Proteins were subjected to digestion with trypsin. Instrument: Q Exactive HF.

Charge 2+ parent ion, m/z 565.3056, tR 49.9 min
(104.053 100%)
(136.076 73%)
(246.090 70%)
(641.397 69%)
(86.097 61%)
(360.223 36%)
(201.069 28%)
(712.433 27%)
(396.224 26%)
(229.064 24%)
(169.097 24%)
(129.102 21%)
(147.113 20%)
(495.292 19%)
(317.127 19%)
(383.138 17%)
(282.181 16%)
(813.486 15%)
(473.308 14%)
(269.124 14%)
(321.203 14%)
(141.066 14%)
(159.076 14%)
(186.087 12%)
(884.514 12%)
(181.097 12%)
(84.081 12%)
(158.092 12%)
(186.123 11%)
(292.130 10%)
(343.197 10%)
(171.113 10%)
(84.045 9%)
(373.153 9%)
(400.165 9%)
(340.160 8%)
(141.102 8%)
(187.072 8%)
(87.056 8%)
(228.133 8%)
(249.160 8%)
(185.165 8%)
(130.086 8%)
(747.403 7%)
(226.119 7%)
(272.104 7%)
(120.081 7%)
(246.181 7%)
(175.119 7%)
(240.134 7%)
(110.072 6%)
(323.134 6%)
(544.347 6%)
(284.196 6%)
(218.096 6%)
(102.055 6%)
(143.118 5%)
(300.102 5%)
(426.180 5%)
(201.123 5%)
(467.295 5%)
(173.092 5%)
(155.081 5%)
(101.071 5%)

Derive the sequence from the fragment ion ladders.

The uncharged mass of the precursor at m/z 565.3056 (2+) is 1128.597 Da.

y series, C-terminal end first, starting from the mass of water plus a proton (19.018):
y1 147.113: +128.095 = K
y2 246.181: +99.068 = V
y3 360.223: +114.042 = N
y4 473.308: +113.085 = L/I
y5 544.347: +71.039 = A
y6 641.397: +97.050 = P
y7 712.433: +71.036 = A
y8 813.486: +101.053 = T
y9 884.514: +71.028 = A
The whole peptide (MH+) lies 245.09 above the last y ion, matching a gap that could be M + N

b ions in order from the N-terminus, measured from a proton (1.007):
b2 246.090: +245.083 = a gap that could be M + N
b3 317.127: +71.037 = A

So far the sequence reads [245.083]ATAPALNVK, with masses in place of the unread parts. Each L may be isoleucine.

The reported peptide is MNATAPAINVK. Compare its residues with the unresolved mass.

245.083: MN, 245.083 by calculation
Its calculated mass is 1128.596 Da, and the precursor gives 1128.597.

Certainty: near certain, 99%
Peak annotations: y1 = 147.113; y2 = 246.181; y3 = 360.223; y4 = 473.308; y5 = 544.347; y6 = 641.397; y6(2+) = 321.203; y7 = 712.433; y8 = 813.486; y9 = 884.514; b2 = 246.090; b3 = 317.127; y1-H2O = 129.102; y1-NH3 = 130.086; y3-NH3 = 343.197; b2-NH3 = 229.064; b3-NH3 = 300.102; b4-H2O = 400.165; a2 = 218.096; internal AP-CO = 141.102; internal AT-H2O = 155.081; internal NA-CO = 158.092; internal AP = 169.097; internal AT = 173.092; internal NA = 186.087; internal IN = 228.133; internal APA = 240.134; internal PAI = 282.181; internal PAIN = 396.224; internal PAINV = 495.292; imm K-NH3 = 84.081; imm L/I = 86.097; imm N = 87.056; imm M = 104.053